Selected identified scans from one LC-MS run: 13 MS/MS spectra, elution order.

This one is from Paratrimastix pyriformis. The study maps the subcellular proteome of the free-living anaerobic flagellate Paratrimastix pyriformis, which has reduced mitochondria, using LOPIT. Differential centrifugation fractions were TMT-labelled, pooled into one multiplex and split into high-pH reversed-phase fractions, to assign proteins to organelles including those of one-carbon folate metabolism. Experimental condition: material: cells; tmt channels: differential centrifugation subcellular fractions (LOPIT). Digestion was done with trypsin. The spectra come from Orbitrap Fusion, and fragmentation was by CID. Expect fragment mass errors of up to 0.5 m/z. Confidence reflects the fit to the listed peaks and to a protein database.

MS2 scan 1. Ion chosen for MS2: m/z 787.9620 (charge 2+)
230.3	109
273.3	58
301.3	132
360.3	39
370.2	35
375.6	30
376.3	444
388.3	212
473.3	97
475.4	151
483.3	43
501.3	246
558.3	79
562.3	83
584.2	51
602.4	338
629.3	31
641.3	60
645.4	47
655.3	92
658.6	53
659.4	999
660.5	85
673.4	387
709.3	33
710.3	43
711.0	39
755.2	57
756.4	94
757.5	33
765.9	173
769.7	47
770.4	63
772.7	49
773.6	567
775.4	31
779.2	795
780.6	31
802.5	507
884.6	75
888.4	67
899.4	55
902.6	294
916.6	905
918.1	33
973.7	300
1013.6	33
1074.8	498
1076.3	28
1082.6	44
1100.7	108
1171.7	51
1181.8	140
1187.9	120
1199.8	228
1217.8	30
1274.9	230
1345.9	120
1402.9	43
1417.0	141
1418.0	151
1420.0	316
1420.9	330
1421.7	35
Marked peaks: 376.3 y1+ +K[TMT6plex]; 475.4 y2+ +V; 562.3 y3+ +S; 659.4 y4+ +P; 773.6 y5+ +N; 902.6 y6+ +E; 973.7 y7+ +A; 1074.8 y8+ +T; 1187.9 y9+ +L; 1274.9 y10+ +S; 301.3 b1+ +[TMT6plex]-A; 388.3 b2+ +S; 501.3 b3+ +L; 602.4 b4+ +T; 673.4 b5+ +A; 802.5 b6+ +E; 916.6 b7+ +N; 1013.6 b8+ +P; 1100.7 b9+ +S; 1199.8 b10+ +V; 756.4 y5-NH3+; 884.6 y6-H2O+; 370.2 b2-H2O+; 483.3 b3-H2O+; 655.3 b5-H2O+; 899.4 b7-NH3+; 1082.6 b9-H2O+; 1181.8 b10-H2O+; 273.3 a1+; 360.3 a2+; 473.3 a3+; 1171.7 a10+; 779.2 parent-H2O++; 660.5 y4+ isotope; 757.5 y5-NH3+ isotope
What it could be: {"[TMT6plex]-ASLTAENPSVK[TMT6plex]": "almost certain"}
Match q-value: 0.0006
Organism: Paratrimastix pyriformis
Neutral mass: 1573.909 Da

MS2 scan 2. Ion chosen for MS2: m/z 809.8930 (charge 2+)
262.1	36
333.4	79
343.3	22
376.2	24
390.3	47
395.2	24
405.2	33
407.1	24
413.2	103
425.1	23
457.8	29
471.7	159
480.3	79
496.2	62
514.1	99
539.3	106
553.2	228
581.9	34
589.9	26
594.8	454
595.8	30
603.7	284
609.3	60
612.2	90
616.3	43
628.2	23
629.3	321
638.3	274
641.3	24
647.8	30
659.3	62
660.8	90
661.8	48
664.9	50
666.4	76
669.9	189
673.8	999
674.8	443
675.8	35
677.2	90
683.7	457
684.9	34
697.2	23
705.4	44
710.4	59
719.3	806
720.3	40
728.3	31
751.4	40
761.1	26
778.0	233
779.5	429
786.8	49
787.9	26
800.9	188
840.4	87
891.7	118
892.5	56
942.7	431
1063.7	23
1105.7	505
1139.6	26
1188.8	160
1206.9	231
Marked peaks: 413.2 y3+ +C[Carbamidomethyl]AY; 514.1 y4+ +T; 677.2 y5+ +Y; 840.4 y6+ +Y; 1139.6 y9+ +EGI; 343.3 b1+ +[TMT6plex]-L; 480.3 b2+ +H; 609.3 b3+ +E; 666.4 b4+ +G; 779.5 b5+ +I; 942.7 b6+ +Y; 471.7 b6++; 1105.7 b7+ +Y; 553.2 b7++; 1206.9 b8+ +T; 683.7 b9++ +C[Carbamidomethyl]; 719.3 b10++ +A; 395.2 y3-H2O+; 496.2 y4-H2O+; 659.3 y5-H2O+; 1188.8 b8-H2O+; 638.3 a4+; 800.9 parent-H2O++
What it could be: {"[TMT6plex]-LHEGIYYTC[Carbamidomethyl]AY": "almost certain"}
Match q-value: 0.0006
Organism: Paratrimastix pyriformis
Neutral mass: 1617.771 Da

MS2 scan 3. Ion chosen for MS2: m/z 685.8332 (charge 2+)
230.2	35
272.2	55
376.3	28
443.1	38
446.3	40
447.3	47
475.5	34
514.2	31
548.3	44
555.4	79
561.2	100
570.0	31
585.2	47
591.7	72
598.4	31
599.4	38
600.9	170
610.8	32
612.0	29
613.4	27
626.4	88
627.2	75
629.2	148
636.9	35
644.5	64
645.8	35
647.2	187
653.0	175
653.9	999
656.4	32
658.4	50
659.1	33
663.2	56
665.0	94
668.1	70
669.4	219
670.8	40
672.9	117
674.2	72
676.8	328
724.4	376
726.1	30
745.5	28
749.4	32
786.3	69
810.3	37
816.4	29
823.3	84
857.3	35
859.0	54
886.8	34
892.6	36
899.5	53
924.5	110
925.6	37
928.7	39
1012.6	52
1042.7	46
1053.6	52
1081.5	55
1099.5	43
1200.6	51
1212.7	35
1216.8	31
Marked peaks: 446.3 y4+; 561.2 y5+ +D; 724.4 y6+ +Y; 823.3 y7+ +V; 924.5 y8+ +T; 1200.6 y10+ +FE; 600.9 y10++; 447.3 b4+; 548.3 b5+ +T; 647.2 b6+ +V; 810.3 b7+ +Y; 629.2 b6-H2O+; 676.8 parent-H2O++
What it could be: {"GIFETVYDEAAR": "almost certain"}
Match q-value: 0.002
Organism: Paratrimastix pyriformis
Neutral mass: 1369.652 Da

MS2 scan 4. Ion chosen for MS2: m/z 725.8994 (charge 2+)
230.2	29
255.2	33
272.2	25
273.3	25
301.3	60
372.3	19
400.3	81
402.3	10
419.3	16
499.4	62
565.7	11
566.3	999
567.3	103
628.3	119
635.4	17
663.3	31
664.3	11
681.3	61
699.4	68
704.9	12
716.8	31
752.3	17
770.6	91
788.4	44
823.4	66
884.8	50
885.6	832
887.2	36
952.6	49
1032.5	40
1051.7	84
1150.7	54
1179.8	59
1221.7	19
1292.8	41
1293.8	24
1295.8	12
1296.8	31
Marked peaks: 272.2 y2+ +PR; 419.3 y3+ +F; 566.3 y4+ +F; 823.4 y7+ +AAN[Deamidated]; 952.6 y8+ +E; 1051.7 y9+ +V; 1150.7 y10+ +V; 301.3 b1+ +[TMT6plex]-A; 400.3 b2+ +V; 499.4 b3+ +V; 628.3 b4+ +E; 699.4 b5+ +A; 770.6 b6+ +A; 885.6 b7+ +N[Deamidated]; 1032.5 b8+ +F; 1179.8 b9+ +F; 255.2 y2-NH3+; 372.3 a2+; 716.8 parent-H2O++; 567.3 y4+ isotope
What it could be: {"[TMT6plex]-AVVEAAN[Deamidated]FFPR": "almost certain"}
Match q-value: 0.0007
Organism: Paratrimastix pyriformis
Neutral mass: 1449.784 Da

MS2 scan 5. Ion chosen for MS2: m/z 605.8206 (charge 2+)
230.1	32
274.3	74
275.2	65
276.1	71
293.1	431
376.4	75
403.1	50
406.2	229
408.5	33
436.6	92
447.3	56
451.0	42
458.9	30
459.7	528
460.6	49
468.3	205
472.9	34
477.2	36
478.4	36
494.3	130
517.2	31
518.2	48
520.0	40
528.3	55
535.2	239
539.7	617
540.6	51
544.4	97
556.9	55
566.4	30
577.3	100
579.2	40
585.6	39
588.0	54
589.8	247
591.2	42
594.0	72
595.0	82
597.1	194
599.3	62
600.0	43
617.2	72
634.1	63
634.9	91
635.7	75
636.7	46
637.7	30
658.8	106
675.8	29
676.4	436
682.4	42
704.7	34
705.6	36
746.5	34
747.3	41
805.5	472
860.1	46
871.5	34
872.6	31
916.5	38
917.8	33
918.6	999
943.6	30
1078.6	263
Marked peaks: 293.1 y2+ +C[Carbamidomethyl]N; 406.2 y3+ +I; 535.2 y4+ +E; 747.3 y6+ +LV; 577.3 b3+ +[TMT6plex]-YAL; 676.4 b4+ +V; 805.5 b5+ +E; 918.6 b6+ +I; 1078.6 b7+ +C[Carbamidomethyl]; 276.1 y2-NH3+; 517.2 y4-H2O+; 518.2 y4-NH3+; 597.1 parent-H2O++
What it could be: {"[TMT6plex]-YALVEIC[Carbamidomethyl]N": "almost certain"}
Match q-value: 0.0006
Organism: Paratrimastix pyriformis
Neutral mass: 1209.627 Da

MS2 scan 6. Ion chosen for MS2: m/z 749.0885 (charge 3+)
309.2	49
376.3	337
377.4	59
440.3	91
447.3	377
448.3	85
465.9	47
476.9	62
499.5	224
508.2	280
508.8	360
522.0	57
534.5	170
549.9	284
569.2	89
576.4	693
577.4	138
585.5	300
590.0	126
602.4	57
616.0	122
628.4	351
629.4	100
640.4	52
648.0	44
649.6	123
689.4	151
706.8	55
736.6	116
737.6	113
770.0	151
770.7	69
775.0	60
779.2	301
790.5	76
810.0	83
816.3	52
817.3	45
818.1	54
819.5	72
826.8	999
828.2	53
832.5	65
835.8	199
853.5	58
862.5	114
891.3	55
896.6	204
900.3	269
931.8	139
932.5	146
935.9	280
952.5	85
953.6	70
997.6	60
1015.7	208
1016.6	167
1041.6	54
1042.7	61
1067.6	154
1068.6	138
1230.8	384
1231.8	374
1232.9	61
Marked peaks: 376.3 y1+ +K[TMT6plex]; 447.3 y2+ +A; 576.4 y3+ +E; 689.4 y4+ +L; 790.5 y5+ +T; 1015.7 y7+ +PQ; 508.8 y7++; 590.0 y8++ +Y; 628.4 b4+; 853.5 b6+ +PQ; 952.5 b7+ +V; 1067.6 b8+ +D; 534.5 b8++; 1230.8 b9+ +Y; 616.0 b9++; 779.2 b12++ +PQT; 835.8 b13++ +L; 900.3 b14++ +E; 935.9 b15++ +A; 997.6 y7-H2O+; 440.3 b2-H2O+; 770.0 b12-H2O++; 377.4 y1+ isotope; 448.3 y2+ isotope; 577.4 y3+ isotope; 629.4 b4+ isotope; 1016.6 y7+ isotope; 1231.8 b9+ isotope
What it could be: {"[TMT6plex]-LN[Deamidated]GLPQVDYPQTLEAK[TMT6plex]": "highly likely", "[TMT6plex]-LNGLPQ[Deamidated]VDYPQTLEAK[TMT6plex]": "less likely"}
Organism: Paratrimastix pyriformis
Neutral mass: 2244.244 Da

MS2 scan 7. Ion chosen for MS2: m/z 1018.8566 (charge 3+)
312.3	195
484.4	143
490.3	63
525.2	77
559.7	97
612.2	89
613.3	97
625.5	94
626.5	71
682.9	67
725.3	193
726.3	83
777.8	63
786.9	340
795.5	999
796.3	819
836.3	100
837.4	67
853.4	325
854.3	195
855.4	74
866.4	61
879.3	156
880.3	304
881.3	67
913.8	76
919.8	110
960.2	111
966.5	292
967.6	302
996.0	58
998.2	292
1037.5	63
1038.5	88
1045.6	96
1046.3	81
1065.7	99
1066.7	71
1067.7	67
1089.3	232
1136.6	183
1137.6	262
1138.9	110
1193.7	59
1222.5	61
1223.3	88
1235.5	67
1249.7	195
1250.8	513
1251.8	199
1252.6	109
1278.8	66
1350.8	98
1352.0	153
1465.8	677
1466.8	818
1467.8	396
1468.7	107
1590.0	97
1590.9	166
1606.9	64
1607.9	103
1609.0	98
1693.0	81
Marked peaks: 312.3 y2+ +HR; 484.4 y4+ +GD; 612.2 y5+ +Q; 725.3 y6+ +L; 853.4 y7+ +Q; 966.5 y8+ +I; 1065.7 y9+ +V; 1193.7 y10+ +Q; 1250.8 y11+ +G; 1590.0 y14+ +PEL; 795.5 y14++; 960.2 y17++ +ITD; 490.3 b2+ +[TMT6plex]-LF; 879.3 b5+ +NC[Carbamidomethyl]N[Deamidated]; 1037.5 b7+ +GT; 1136.6 b8+ +V; 1249.7 b9+ +I; 1350.8 b10+ +T; 1465.8 b11+ +D; 1222.5 b20++; 836.3 y7-NH3+; 726.3 y6+ isotope; 837.4 y7-NH3+ isotope; 854.3 y7+ isotope; 1066.7 y9+ isotope; 1251.8 y11+ isotope
What it could be: {"[TMT6plex]-LFNC[Carbamidomethyl]N[Deamidated]GTVITDPELGQVIQLQGDHR": "highly likely", "[TMT6plex]-LFN[Deamidated]C[Carbamidomethyl]NGTVITDPELGQVIQLQGDHR": "less likely"}
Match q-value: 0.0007
Organism: Paratrimastix pyriformis
Neutral mass: 3053.548 Da

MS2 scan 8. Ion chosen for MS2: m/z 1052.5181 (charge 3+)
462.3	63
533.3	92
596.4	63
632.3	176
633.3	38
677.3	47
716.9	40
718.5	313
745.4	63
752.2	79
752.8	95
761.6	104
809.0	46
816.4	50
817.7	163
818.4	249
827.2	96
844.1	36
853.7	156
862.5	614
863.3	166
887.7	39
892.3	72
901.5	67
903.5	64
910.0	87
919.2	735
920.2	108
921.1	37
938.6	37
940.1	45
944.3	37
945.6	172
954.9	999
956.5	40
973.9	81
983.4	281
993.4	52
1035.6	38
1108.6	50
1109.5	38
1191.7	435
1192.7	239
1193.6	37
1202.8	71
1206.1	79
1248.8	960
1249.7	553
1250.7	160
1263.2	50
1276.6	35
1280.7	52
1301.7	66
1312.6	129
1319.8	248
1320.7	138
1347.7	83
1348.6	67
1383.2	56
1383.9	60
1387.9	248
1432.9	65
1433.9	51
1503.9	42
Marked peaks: 462.3 y4+; 533.3 y5+ +A; 745.4 y7+ +IV; 816.4 y8+ +A; 1191.7 y11+ +PDY; 596.4 y11++; 1248.8 y12+ +G; 1319.8 y13+ +A; 1432.9 y14+ +I; 716.9 y14++; 1503.9 y15+ +A; 752.8 y15++; 809.0 y16++ +L; 938.6 y19++ +GTT; 993.4 b6+; 1108.6 b7+ +D; 1280.7 b9+ +N[Deamidated]G; 827.2 b13++; 862.5 b14++ +A; 919.2 b15++ +I; 954.9 b16++ +A; 983.4 b17++ +G; 1312.6 b23++; 1347.7 b24++ +A; 1383.2 b25++ +A; 1301.7 y13-H2O+; 853.7 b14-H2O++; 945.6 b16-H2O++; 973.9 b17-H2O++; 632.3 b3+ or y6+; 910.0 y18++ or b15-H2O++; 1109.5 b7+ isotope; 1192.7 y11+ isotope; 1249.7 y12+ isotope; 1320.7 y13+ isotope; 1433.9 y14+ isotope
What it could be: {"[TMT6plex]-EWSPYTDN[Deamidated]GGTTLAIAGPDYAIVAADTR": "highly likely"}
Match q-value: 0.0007
Organism: Paratrimastix pyriformis
Neutral mass: 3154.532 Da

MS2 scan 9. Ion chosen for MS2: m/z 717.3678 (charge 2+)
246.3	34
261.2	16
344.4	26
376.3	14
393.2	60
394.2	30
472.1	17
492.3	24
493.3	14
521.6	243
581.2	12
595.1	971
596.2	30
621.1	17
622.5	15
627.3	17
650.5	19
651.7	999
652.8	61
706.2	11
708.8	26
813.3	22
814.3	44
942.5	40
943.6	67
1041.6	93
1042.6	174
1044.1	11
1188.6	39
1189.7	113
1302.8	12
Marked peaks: 246.3 y2+ +LN; 393.2 y3+ +F; 492.3 y4+ +V; 344.4 b1+ +[TMT6plex]-N; 627.3 b4+ +PAD; 813.3 b5+ +W; 942.5 b6+ +E; 1041.6 b7+ +V; 1188.6 b8+ +F
What it could be: {"[TMT6plex]-NPADWEVFLN": "highly likely"}
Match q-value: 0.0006
Organism: Paratrimastix pyriformis
Neutral mass: 1432.721 Da

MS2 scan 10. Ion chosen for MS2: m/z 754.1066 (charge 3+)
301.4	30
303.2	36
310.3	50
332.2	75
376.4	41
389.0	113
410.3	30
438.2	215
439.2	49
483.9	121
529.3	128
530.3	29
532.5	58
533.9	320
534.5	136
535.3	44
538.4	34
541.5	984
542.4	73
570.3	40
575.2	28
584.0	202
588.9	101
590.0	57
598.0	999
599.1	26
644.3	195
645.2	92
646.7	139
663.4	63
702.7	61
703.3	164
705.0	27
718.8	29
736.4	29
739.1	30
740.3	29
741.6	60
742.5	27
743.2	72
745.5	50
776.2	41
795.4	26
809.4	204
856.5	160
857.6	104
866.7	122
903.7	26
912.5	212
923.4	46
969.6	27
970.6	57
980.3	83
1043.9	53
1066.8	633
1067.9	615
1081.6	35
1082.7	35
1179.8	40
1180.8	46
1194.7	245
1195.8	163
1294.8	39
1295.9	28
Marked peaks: 303.2 y2+ +QR; 529.3 y4+ +IL; 644.3 y5+ +D; 856.5 y7+ +VL; 969.6 y8+ +I; 1066.8 y9+ +P; 533.9 y9++; 1179.8 y10+ +L; 1294.8 y11+ +D; 912.5 y15++; 438.2 b2+ +[TMT6plex]-AH; 663.4 b4+ +PQ; 332.2 b4++; 389.0 b5++ +L; 483.9 b6++ +W[Trp->Kynurenin]; 1081.6 b7+ +D; 541.5 b7++; 1194.7 b8+ +L; 598.0 b8++; 646.7 b9++ +P; 703.3 b10++ +I; 809.4 b12++ +VL; 866.7 b13++ +D; 588.9 b8-H2O++; 410.3 a2+; 439.2 b2+ isotope; 530.3 y4+ isotope; 645.2 y5+ isotope; 857.6 y7+ isotope; 1195.8 b8+ isotope; 1295.9 y11+ isotope
What it could be: {"[TMT6plex]-AHPQLW[Trp->Kynurenin]DLPIVLDILQR": "highly likely"}
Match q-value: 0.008
Organism: Paratrimastix pyriformis
Neutral mass: 2259.298 Da

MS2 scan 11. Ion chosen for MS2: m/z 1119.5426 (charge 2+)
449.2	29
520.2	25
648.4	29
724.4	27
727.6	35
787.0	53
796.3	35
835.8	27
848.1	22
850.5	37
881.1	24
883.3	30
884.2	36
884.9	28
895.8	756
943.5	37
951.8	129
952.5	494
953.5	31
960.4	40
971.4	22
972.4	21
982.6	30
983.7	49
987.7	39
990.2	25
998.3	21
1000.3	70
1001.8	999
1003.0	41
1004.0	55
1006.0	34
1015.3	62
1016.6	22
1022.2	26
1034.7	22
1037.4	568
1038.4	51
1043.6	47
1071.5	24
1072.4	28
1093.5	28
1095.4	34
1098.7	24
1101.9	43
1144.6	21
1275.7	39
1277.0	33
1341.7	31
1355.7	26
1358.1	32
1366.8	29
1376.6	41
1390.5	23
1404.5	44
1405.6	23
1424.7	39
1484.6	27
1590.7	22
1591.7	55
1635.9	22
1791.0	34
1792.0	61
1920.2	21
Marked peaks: 449.2 y4+; 520.2 y5+ +A; 648.4 y6+ +Q; 1355.7 y12+; 1043.6 b7+; 1144.6 b8+ +T; 1275.7 b9+ +M; 1590.7 b12+ +ESV
What it could be: {"[TMT6plex]-ASFYNAC[Carbamidomethyl]TMESVQALVAF": "highly likely"}
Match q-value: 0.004
Organism: Paratrimastix pyriformis
Neutral mass: 2237.071 Da

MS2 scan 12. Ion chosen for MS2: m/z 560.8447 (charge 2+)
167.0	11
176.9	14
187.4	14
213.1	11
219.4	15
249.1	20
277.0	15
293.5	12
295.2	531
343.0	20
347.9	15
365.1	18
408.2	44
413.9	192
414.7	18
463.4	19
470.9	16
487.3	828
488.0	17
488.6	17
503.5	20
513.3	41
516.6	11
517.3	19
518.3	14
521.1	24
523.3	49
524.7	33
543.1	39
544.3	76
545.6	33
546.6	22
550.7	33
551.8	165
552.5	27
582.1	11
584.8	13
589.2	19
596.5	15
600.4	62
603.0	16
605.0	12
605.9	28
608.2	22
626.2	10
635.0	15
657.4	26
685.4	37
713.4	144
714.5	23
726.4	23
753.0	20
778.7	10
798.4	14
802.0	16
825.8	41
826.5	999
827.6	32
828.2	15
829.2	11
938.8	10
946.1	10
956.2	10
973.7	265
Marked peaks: 295.2 y2+ +FE; 408.2 y3+ +L; 608.2 y5+ +SL; 513.3 b3+ +[TMT6plex]-IGL; 600.4 b4+ +S; 713.4 b5+ +L; 826.5 b6+ +L; 973.7 b7+ +F; 685.4 a5+; 551.8 parent-H2O++; 714.5 b5+ isotope; 827.6 b6+ isotope
What it could be: {"[TMT6plex]-IGLSLLFE": "almost certain"}
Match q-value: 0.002
Organism: Paratrimastix pyriformis
Neutral mass: 1119.675 Da

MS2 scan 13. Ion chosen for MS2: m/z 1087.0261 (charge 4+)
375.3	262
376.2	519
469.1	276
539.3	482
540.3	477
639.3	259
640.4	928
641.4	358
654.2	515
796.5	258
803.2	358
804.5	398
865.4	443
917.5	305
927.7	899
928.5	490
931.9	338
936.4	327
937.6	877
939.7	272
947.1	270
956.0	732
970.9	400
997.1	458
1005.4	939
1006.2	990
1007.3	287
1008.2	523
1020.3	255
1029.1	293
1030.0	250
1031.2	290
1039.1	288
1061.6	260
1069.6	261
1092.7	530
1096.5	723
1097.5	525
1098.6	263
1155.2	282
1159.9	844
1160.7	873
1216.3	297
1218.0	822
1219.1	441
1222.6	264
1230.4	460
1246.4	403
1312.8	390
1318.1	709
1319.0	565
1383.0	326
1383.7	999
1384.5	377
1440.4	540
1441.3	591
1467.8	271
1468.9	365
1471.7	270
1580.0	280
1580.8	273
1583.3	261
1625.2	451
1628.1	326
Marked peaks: 376.2 y1+ +K[TMT6plex]; 539.3 y2+ +Y; 640.4 y3+ +T; 1005.4 y6+ +TTY; 1092.7 y7+ +S; 956.0 y15++; 1383.0 y23++; 1625.2 y27++; 865.4 b5+; 936.4 b6+ +A; 1096.5 b7+ +C[Carbamidomethyl]; 1218.0 b19++; 1246.4 b20++ +G; 1468.9 b24++; 947.1 b14++ or y15-H2O++; 641.4 y3+ isotope; 1097.5 b7+ isotope
What it could be: {"[TMT6plex]-WNTAYAC[Carbamidomethyl]PLC[Carbamidomethyl]LPTDIETVVGGC[Carbamidomethyl]IDGMQSTTYTYK[TMT6plex] isolated at M+1": "highly likely"}
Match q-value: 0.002
Organism: Paratrimastix pyriformis
Neutral mass: 4344.075 Da (M+1 peak)